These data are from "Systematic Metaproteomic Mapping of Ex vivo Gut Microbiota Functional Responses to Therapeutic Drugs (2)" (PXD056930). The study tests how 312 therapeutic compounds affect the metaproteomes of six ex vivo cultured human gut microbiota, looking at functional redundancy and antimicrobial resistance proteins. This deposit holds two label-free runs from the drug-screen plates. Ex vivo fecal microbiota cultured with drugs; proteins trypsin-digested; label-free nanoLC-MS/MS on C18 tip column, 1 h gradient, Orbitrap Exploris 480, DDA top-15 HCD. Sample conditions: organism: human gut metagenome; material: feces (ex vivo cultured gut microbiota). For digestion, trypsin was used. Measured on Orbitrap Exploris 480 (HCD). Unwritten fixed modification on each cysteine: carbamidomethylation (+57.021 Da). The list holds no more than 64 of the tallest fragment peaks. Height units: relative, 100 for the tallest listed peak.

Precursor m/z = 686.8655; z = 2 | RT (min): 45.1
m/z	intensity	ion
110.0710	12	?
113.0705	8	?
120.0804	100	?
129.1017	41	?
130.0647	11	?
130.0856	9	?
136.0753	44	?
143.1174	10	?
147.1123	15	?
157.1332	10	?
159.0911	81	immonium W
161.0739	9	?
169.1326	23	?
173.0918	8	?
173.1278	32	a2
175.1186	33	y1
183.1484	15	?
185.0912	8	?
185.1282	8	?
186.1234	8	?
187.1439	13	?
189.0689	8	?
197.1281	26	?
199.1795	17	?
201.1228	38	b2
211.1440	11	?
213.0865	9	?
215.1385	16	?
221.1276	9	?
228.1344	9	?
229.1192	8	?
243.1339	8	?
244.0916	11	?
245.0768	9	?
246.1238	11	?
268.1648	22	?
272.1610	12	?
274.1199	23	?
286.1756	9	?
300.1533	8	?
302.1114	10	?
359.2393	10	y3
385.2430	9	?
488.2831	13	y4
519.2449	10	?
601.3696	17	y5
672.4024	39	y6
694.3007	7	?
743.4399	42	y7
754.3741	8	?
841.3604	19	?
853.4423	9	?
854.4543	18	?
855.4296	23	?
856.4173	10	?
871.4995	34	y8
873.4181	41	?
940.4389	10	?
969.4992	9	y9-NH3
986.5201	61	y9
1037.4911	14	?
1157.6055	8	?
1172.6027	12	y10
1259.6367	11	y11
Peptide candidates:
* LSWDQAALEIAR	very high, 99%
Molecular formula: C61H97N17O19 | Calculated mass: 1371.7147 Da | Share of listed intensity explained: 36% | Cleavages seen: 10 of 11 | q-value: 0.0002 | Precursor neutral mass: 1371.716 Da | Residues whose order the peaks leave open: I10-A11